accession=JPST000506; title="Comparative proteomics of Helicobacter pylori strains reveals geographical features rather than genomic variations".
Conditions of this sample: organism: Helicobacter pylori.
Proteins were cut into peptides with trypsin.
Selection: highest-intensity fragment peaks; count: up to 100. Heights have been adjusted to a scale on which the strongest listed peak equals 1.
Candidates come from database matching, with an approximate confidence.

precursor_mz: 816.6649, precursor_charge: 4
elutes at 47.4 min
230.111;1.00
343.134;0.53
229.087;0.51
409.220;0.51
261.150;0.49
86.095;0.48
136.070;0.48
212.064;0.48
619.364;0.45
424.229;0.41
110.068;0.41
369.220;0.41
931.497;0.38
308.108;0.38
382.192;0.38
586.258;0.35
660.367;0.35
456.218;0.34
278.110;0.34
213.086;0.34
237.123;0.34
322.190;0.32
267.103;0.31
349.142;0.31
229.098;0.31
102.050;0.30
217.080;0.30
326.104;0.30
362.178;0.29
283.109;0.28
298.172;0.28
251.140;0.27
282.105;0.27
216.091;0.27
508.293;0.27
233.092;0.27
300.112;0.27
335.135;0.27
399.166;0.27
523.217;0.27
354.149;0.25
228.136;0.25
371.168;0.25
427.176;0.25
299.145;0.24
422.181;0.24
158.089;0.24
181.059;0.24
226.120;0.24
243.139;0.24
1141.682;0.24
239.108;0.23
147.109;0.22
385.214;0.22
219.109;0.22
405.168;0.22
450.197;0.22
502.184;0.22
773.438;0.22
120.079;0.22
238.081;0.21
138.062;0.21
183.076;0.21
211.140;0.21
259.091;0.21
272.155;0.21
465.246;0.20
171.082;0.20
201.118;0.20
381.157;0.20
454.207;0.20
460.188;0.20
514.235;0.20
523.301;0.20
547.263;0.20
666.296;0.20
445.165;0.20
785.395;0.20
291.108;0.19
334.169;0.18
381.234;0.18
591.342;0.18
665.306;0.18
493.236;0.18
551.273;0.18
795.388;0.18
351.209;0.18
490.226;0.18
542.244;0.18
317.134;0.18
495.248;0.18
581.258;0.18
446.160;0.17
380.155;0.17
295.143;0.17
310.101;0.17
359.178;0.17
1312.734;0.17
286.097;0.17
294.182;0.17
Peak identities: 147.109 (y1 +K) | 261.150 (y2 +N) | 424.229 (y3 +Y) | 523.301 (y4 +V) | 660.367 (y5 +H) | 773.438 (y6 +L) | 931.497 (y8 +SA) | 1141.682 (y10 +PI) | 381.234 (y10+++) | 1312.734 (y12 +GN) | 229.098 (b2 +NN) | 343.134 (b3 +N) | 456.218 (b4 +L) | 619.364 (y11-H2O++) | 212.064 (b2-NH3) | 326.104 (b3-NH3) | 86.095 (immonium L/I)
First choice: NNNLTSESSVISQTYNAQGNPISALHVYNK
Est. probability: 90%
Molecular formula: C139H219N41O50
Theoretical neutral mass: 3262.5854 Da
Mass error: +13.8 ppm
Bond coverage: 12 of 29
Organism: Helicobacter pylori
Observed mass: 3262.630 Da
Order not fixed by the main ion series: T5-Q18, G19-N20, P21-I22, S23-A24